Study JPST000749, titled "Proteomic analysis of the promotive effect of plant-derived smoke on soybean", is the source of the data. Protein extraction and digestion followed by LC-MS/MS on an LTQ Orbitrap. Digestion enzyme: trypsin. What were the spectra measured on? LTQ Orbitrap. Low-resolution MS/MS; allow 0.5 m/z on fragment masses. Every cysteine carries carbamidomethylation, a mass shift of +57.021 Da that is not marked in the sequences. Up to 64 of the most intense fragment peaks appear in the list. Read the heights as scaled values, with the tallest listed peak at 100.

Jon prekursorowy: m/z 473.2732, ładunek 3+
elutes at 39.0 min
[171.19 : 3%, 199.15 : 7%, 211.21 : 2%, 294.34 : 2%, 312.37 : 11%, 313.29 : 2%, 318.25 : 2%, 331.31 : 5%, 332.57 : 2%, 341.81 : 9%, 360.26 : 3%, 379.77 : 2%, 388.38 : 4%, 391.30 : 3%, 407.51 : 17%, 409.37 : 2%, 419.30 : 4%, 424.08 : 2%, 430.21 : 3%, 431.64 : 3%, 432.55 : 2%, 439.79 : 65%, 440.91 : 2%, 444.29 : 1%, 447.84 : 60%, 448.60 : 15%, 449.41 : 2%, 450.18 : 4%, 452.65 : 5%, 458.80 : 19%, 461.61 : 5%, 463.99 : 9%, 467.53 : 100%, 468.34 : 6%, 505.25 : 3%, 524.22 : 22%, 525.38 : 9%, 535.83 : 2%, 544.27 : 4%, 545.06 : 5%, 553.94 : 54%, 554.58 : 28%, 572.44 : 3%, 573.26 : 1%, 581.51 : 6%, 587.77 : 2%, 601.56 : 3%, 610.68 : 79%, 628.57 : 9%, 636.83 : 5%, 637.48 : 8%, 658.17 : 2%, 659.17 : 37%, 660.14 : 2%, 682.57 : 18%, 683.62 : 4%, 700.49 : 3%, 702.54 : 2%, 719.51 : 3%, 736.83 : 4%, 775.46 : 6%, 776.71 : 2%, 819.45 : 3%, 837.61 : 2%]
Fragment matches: {"467.53": "precursor-H2O 3+", "610.68": "y11 2+", "439.79": "y12 3+", "447.84": "y8 2+", "553.94": "y10 2+", "659.17": "y12 2+", "524.22": "b5", "682.57": "y6", "407.51": "y11 3+", "312.37": "b3", "341.81": "y6 2+", "525.38": "b5 isotope", "637.48": "b6", "199.15": "b2", "581.51": "y5", "331.31": "y3", "683.62": "y6 isotope", "171.19": "a2", "837.61": "b8"}
Top candidate: TPLPDLVTIHSPK - confident
Modifications: none | Chemical formula: C65H108N16O19 | Calculated mass: 1416.7977 Da | Error: +0.1 ppm | Matched intensity: 72% | Bonds covered: 8 of 12 | Precursor neutral mass: 1416.798 Da | Residues whose order the peaks leave open: P4-D5, I9-H10, S11-K13